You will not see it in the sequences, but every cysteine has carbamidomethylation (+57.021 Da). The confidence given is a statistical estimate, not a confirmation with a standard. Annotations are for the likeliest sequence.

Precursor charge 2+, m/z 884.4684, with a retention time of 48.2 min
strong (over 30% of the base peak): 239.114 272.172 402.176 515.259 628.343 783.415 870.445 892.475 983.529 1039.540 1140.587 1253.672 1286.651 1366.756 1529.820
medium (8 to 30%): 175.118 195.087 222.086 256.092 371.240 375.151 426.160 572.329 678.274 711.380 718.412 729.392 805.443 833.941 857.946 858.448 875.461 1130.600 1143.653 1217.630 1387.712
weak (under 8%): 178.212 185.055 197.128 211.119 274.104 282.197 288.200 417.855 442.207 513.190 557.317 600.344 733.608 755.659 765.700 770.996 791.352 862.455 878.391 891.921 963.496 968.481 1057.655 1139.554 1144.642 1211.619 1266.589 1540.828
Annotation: y1 175.12, a2 211.12, b2 239.11, y2 288.20, b3 402.18, b4 515.26, b5 628.34, b6-H2O 711.38, y6 718.41, b6 729.39, y7 805.44, y14++ 833.94, b7-H2O 858.45, precursor-H2O++ 875.46, y8 892.48, b8 963.50, y9 1039.54, y10 1140.59, y11 1253.67, b11 1266.59, y12 1366.76, y13 1529.82
Leading candidate: THYLLTFSSSETLLR
Assignment confidence: near certain, 99%
Residues the ladder does not order: S10-E11, T12-L13

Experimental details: The sample: run type: standard. Fragmentation mode: HCD. Material: synthetic peptides.